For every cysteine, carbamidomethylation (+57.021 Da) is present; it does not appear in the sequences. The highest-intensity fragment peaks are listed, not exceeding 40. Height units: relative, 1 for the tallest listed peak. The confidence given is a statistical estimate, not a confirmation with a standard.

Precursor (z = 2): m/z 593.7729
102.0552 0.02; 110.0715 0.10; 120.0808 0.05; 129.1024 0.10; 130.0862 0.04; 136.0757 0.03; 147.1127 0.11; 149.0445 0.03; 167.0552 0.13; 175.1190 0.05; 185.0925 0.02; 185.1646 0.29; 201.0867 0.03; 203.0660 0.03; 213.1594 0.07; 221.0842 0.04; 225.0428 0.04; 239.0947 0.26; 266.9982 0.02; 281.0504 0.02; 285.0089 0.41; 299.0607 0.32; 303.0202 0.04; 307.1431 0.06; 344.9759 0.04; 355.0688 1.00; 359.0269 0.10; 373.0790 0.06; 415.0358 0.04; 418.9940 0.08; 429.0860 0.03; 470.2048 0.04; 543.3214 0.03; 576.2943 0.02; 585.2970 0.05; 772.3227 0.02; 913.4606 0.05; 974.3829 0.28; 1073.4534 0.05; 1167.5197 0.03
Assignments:
147.1127: y1+ +K
307.1431: y2+ +C
470.2048: y3+ +Y
772.3227: y6+ +NST
974.3829: y8+ +SD
1073.4534: y9+ +V
213.1594: b2+ +IV
129.1024: y1-H2O+
130.0862: y1-NH3+
185.1646: a2+
136.0757: Imm-Y
Likeliest peptide: IVSDNSTYCK
Match confidence: very strong, 99%
Modifications: only the fixed ones
Share of listed intensity explained: 26%
Cleavages seen: 6 of 9
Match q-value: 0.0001
Protein's organism: Danio rerio
Precursor neutral mass: 1185.531 Da
Order not fixed by the main ion series: S3-D4, N5-T7

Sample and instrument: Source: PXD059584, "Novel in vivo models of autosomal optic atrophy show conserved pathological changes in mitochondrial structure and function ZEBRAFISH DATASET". The sample analysed here came from Danio rerio. Sample conditions: material: larval heads. Proteins were digested with trypsin. The data come from Q Exactive. Multiply charged fragments may be listed at their singly charged m/z, since the data were charge-deconvoluted.